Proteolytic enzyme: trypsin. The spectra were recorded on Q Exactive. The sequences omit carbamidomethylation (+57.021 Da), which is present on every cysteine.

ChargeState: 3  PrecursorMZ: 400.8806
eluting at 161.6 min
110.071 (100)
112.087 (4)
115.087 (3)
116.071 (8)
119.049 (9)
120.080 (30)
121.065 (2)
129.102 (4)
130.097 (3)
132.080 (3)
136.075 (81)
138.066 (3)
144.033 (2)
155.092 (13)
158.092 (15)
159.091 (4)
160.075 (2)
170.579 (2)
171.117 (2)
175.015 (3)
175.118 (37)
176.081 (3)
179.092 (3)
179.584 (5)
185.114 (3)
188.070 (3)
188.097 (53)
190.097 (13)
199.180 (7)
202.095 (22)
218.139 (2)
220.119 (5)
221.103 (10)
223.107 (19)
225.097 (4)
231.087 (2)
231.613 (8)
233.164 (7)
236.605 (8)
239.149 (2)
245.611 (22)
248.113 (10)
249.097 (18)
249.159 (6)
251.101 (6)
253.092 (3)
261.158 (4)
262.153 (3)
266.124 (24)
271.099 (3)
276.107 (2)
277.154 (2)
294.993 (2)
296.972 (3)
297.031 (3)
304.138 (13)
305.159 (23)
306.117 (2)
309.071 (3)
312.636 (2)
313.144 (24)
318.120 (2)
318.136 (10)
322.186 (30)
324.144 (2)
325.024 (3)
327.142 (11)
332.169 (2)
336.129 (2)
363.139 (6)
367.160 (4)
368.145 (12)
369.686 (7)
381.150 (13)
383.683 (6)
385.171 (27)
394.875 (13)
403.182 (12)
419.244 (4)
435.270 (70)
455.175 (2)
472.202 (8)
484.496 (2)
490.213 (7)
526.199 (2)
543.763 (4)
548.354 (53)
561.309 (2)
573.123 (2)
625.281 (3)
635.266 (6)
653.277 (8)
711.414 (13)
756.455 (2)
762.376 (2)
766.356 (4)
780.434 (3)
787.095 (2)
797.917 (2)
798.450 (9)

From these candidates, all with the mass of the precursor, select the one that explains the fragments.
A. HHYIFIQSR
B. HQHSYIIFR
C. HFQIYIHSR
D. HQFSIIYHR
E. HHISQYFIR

Answer: B, HQHSYIIFR. How many b and y ions match? 3 for A, 16 for B, 2 for C, 2 for D and 6 for E.

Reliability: 99%
Fragment matches: y1 175.118, y2 322.186, y3 435.270, y3(2+) 218.139, y4 548.354, y5 711.414, y6 798.450, b2 266.124, b3 403.182, b3(2+) 202.095, b4 490.213, b4(2+) 245.611, b5 653.277, b5(2+) 327.142, b6 766.356, b6(2+) 383.683, y1-NH3 158.092, y2-NH3 305.159, y6-H2O 780.434, b2-H2O 248.113, b2-NH3 249.097, b3-H2O 385.171, b4-H2O 472.202, b4-H2O(2+) 236.605, b5-H2O 635.266, b5-H2O(2+) 318.136, a5 625.281, precursor-H2O(3+) 394.875, internal-SY-CO 223.107, internal-HS 225.097, internal-IF-CO 233.164, internal-YI-CO 249.159, internal-SY 251.101, internal-IF 261.158, internal-YI 277.154, imm H 110.071, imm R-NH3 112.087, imm F 120.080, imm Y 136.075